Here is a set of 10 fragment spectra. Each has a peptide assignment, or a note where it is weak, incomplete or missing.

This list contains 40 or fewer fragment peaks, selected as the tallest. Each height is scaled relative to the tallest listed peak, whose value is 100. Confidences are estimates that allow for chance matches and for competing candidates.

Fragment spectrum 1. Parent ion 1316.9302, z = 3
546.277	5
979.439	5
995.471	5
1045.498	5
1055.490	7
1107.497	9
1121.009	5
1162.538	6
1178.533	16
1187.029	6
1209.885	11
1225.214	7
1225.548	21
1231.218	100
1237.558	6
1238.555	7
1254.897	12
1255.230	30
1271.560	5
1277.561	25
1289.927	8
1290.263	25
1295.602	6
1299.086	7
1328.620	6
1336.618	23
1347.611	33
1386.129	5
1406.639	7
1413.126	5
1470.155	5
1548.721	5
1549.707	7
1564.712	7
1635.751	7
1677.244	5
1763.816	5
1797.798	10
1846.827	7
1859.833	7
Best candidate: no peptide assigned
Measured neutral mass: 3947.769 Da

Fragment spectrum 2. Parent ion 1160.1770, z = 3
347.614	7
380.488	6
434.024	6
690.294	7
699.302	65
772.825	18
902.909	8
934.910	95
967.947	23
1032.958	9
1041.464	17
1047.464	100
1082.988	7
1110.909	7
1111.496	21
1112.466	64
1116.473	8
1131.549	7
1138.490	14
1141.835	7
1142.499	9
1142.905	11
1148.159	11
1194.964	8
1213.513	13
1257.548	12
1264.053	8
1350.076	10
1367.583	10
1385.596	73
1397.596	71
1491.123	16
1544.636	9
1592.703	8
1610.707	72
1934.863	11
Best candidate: TEPGIGPEGNM(ox)GTGAPQPNLMPSTPDSGM(diox)YSPSR 25% or TEPGIGPEGNM(ox)GTGAPQPNLM(diox)PSTPDSGMYSPSR 15%
Measured neutral mass: 3477.509 Da
Fragment matches for the leading candidate: 772.825 y14(2+), 934.910 y17(2+), 1047.464 y19(2+), 1082.988 y20(2+), 1111.496 y21(2+), 1138.490 b12-H2O, 1257.548 b13, 1264.053 y24(2+), 1367.583 b15-H2O, 1385.596 b15, 1491.123 y29(2+), 1544.636 y14, 1592.703 b17-H2O, 1610.707 b17, 1934.863 b20

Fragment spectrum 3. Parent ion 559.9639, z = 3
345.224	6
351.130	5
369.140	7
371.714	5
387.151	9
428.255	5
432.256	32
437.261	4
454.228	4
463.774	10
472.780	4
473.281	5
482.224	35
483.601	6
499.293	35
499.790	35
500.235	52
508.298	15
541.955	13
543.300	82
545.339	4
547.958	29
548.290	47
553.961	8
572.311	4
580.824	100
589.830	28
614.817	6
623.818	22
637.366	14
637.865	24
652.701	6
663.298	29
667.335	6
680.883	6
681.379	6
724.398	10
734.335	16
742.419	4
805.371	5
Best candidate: ETSS(-h2o)LYAALNTLSAVR 45% or ETSSLYAALNT(-h2o)LSAVR 15% or ETS(-h2o)SLYAALNTLSAVR 15%
Measured neutral mass: 1676.870 Da
Fragment matches for the leading candidate: 345.224 y3, 369.140 b4-H2O, 371.714 y7-H2O(2+), 387.151 b4, 428.255 y8-H2O(2+), 432.256 y4, 437.261 y8(2+), 463.774 y9-H2O(2+), 472.780 y9(2+), 473.281 y9(2+) 13C, 482.224 b5-H2O, 499.293 y10-H2O(2+), 499.790 y10-NH3(2+), 500.235 b5, 508.298 y10(2+), 545.339 y5, 553.961 prec-H2O(3+), 580.824 y11-H2O(2+), 589.830 y11(2+), 637.366 y12-H2O(2+), 663.298 b6, 680.883 y13(2+), 681.379 y13(2+) 13C, 724.398 y14(2+), 734.335 b7, 742.419 y7-H2O, 805.371 b8

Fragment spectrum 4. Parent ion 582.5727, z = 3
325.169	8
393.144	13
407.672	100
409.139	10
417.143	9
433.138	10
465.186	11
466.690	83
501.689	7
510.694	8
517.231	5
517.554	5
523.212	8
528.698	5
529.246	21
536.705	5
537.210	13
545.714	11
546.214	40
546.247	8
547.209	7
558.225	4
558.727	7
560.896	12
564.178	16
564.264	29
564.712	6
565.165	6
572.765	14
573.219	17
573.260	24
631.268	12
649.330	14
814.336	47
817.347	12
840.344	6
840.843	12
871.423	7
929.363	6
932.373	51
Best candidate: SREEEWDPEY(ph)TPK 50% or SREEEWDPEYT(ph)PK 25%
Measured neutral mass: 1744.696 Da
Fragment matches for the leading candidate: 407.672 y6(2+), 465.186 y7(2+), 466.690 b7(2+), 558.225 y8(2+), 631.268 b5, 814.336 y6, 817.347 b6, 929.363 y7, 932.373 b7

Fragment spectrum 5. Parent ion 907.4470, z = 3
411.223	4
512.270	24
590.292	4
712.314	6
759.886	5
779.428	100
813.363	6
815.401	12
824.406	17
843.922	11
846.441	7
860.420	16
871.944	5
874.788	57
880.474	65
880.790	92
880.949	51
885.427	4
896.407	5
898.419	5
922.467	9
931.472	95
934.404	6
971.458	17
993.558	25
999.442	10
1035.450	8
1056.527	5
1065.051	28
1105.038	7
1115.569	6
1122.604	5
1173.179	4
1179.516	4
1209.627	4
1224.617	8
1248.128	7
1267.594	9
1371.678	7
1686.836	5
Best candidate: T(ph)FTVTEKPEVIDASELTPAVTTYK 40% or TFTVT(ph)EKPEVIDASELTPAVTTYK 20% or TFT(ph)VTEKPEVIDASELTPAVTTYK 15%
Measured neutral mass: 2719.319 Da
Fragment matches for the leading candidate: 411.223 y3, 512.270 y4, 712.314 b12-NH3(2+), 779.428 y7, 815.401 b15-H3PO4(2+), 871.944 b16-H3PO4(2+), 874.788 prec-H3PO4(3+), 880.474 y8, 922.467 b17-H3PO4(2+), 971.458 b17(2+), 993.558 y9, 1105.038 b20(2+), 1122.604 y10, 1209.627 y11

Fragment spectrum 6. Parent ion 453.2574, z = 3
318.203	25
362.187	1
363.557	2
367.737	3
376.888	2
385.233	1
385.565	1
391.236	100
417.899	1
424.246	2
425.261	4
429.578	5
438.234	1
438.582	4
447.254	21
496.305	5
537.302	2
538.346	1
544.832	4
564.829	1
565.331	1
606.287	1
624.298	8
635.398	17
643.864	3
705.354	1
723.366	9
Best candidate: LDPKT(-h2o)GELPHLR 15% or LDPKTGE(-h2o)LPHLR 15% or LD(-h2o)PKTGELPHLR 5%
Measured neutral mass: 1356.750 Da
Fragment matches for the leading candidate: 318.203 y5(2+), 362.187 b7(2+), 425.261 y3, 447.254 prec-H2O(3+), 537.302 b5, 565.331 y10(2+), 635.398 y5, 705.354 b7-H2O, 723.366 b7

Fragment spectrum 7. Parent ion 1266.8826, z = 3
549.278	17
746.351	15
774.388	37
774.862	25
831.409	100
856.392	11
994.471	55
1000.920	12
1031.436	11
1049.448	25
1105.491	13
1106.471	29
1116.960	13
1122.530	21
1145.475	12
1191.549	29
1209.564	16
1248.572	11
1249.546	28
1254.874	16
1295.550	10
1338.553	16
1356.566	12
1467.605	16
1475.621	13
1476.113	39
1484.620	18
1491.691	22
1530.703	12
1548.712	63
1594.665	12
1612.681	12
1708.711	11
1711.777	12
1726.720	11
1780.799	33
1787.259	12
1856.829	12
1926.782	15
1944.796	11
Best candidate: QPS(-h2o)GGQMHSGVGSYQQNSMGSYGPQGSQYGPQGGYPR 10% or QPSGGQMHS(-h2o)GVGSYQQNSMGSYGPQGSQYGPQGGYPR 10% or QPSGGQMHSGVGS(-h2o)YQQNSMGSYGPQGSQYGPQGGYPR 5% or QPSGGQMHSGVGSYQQNSMGS(-h2o)YGPQGSQYGPQGGYPR 5%
Measured neutral mass: 3797.626 Da
Fragment matches for the leading candidate: 549.278 y5, 746.351 y14(2+), 774.388 y7, 774.862 y15(2+), 831.409 y8, 856.392 y16(2+), 994.471 y9, 1000.920 b20(2+), 1031.436 b11-NH3, 1105.491 b12, 1116.960 b22-H2O(2+), 1122.530 y10, 1145.475 b23-H2O(2+), 1191.549 y11-H2O, 1209.564 y11, 1248.572 y12-H2O, 1295.550 b26(2+), 1338.553 b14-NH3, 1475.621 b29-H2O(2+), 1476.113 b29-NH3(2+), 1484.620 b29(2+), 1491.691 y14, 1530.703 y15-H2O, 1548.712 y15, 1594.665 b16-NH3, 1708.711 b17-NH3, 1711.777 y16, 1780.799 y17-H2O, 1787.259 y35(2+), 1926.782 b19-NH3

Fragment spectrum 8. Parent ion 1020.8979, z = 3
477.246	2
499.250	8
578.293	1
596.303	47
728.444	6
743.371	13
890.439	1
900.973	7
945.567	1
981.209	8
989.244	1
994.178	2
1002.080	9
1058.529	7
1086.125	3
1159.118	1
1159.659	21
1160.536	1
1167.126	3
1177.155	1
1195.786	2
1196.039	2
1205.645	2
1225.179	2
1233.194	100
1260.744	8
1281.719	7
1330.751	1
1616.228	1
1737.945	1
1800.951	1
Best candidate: LPPHLAVPPPGAIPPALHLNPAFFPPPNAT 60%
Measured neutral mass: 3059.672 Da
Fragment matches: 477.246 internal-PPPNA, 499.250 y5, 578.293 y6-H2O, 596.303 y6, 728.444 b7, 743.371 y7, 890.439 y8, 900.973 y17(2+), 1002.080 b20(2+), 1058.529 y10, 1086.125 b22(2+), 1159.659 b23(2+), 1167.126 y23(2+), 1233.194 b24(2+), 1260.744 b13, 1281.719 b25(2+), 1800.951 y17

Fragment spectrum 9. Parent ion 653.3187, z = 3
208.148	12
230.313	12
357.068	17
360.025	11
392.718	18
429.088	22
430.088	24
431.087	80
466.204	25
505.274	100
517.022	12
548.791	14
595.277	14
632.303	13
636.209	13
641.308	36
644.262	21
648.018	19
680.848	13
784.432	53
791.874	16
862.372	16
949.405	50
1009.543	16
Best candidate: PQM(ox)PQYTSPQPGSALSPR 60%
Measured neutral mass: 1956.934 Da
Fragment matches: 392.718 y8(2+), 505.274 y10(2+), 548.791 y11(2+), 680.848 y13(2+), 784.432 y8, 862.372 b7, 949.405 b8, 1009.543 y10

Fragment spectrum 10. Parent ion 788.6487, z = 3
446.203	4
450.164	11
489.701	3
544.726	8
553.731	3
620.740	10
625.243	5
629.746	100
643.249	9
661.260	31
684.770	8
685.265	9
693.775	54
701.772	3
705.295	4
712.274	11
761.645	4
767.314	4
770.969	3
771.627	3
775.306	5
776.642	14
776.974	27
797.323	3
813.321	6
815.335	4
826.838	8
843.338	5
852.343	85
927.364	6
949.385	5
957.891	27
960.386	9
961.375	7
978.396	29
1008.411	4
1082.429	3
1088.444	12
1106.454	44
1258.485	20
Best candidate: NSM(ox)TPNPGYQPSM(diox)NTSDMMGR 25% or NSM(ox)TPNPGYQPSMNTSDM(diox)MGR 10% or NSM(ox)TPNPGYQPSMNTSDMM(diox)GR 5%
Measured neutral mass: 2362.924 Da
Fragment matches for the leading candidate: 446.203 internal-PGYQ, 450.164 b4, 620.740 y11-H2O(2+), 629.746 y11(2+), 643.249 b6-H2O, 661.260 b6, 684.770 y12-H2O(2+), 685.265 y12-NH3(2+), 693.775 y12(2+), 767.314 prec-CH4SO(3+), 775.306 y13(2+), 797.323 y7, 815.335 b8, 843.338 y15-H2O(2+), 852.343 y15(2+), 949.385 y17-NH3(2+), 957.891 y17(2+), 960.386 b9-H2O, 961.375 b9-NH3, 978.396 b9, 1008.411 y18(2+), 1088.444 b10-H2O, 1106.454 b10, 1258.485 y11

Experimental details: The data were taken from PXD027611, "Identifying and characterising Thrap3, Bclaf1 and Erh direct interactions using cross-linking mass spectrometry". The sample under study is from Mus musculus. The protease used was trypsin. Peptides were fragmented with CID and the spectra were recorded on Orbitrap Fusion Lumos.